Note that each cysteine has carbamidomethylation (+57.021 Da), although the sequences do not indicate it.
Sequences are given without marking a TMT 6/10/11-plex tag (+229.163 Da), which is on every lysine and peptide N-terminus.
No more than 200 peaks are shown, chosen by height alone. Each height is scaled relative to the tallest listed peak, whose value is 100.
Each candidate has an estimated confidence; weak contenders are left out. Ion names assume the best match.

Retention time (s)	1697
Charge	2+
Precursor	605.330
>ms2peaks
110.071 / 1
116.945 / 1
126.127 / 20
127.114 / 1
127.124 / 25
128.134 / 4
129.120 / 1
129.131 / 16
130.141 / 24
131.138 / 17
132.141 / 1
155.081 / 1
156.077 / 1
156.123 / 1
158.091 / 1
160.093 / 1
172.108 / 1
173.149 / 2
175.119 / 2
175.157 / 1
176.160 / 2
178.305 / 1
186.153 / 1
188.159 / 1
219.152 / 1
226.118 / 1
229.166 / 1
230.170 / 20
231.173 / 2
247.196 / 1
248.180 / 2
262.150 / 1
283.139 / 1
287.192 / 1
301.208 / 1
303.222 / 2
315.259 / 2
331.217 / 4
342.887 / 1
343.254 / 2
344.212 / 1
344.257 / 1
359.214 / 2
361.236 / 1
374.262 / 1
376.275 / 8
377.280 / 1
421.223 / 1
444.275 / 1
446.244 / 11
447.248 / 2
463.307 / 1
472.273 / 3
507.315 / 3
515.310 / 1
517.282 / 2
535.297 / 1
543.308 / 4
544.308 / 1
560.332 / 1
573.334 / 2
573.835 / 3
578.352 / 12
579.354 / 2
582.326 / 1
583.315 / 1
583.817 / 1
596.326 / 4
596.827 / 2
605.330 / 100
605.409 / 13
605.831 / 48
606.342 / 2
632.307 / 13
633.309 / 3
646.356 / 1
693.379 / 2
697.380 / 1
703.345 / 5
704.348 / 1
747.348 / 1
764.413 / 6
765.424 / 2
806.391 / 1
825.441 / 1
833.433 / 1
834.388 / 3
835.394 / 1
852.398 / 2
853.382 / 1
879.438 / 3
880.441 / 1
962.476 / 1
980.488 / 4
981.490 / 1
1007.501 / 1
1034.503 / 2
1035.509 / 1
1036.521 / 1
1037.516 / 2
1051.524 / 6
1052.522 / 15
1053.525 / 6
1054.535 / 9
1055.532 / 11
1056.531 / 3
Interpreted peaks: 376.275 = y1 | 507.315 = y2 | 578.352 = y3 | 693.379 = y4 | 764.413 = y5 | 879.438 = y6 | 331.217 = b1 | 446.244 = b2 | 517.282 = b3 | 632.307 = b4 | 703.345 = b5 | 834.388 = b6 | 303.222 = a1 | 806.391 = a6 | 596.326 = p-H2O^2 | 605.330 = p^2 | 230.170 = intact tag | 126.127 = reporter ion | 127.124 = reporter ion | 128.134 = reporter ion | 129.131 = reporter ion | 130.141 = reporter ion | 131.138 = reporter ion | 132.141 = reporter ion isotope | 231.173 = intact tag isotope | 377.280 = y1 isotope | 447.248 = b2 isotope | 579.354 = y3 isotope | 596.827 = p-H2O^2 isotope | 605.831 = p^2 isotope | 633.309 = b4 isotope | 704.348 = b5 isotope | 835.394 = b6 isotope | 880.441 = y6 isotope
Rank 1: TDADAMK 99%
Modifications: only the fixed ones
Elemental formula: C45[13C]8H90N10[15N]2O17S
Cleavages seen: 6 of 6

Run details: The study covers Homo sapiens and Mus musculus. Recorded for this sample: method: TMT isobaric labelling, high pH reversed-phase fractionation, nanoLC-MS/MS DDA; fraction: fraction 7. Digestion: trypsin. These are HCD spectra.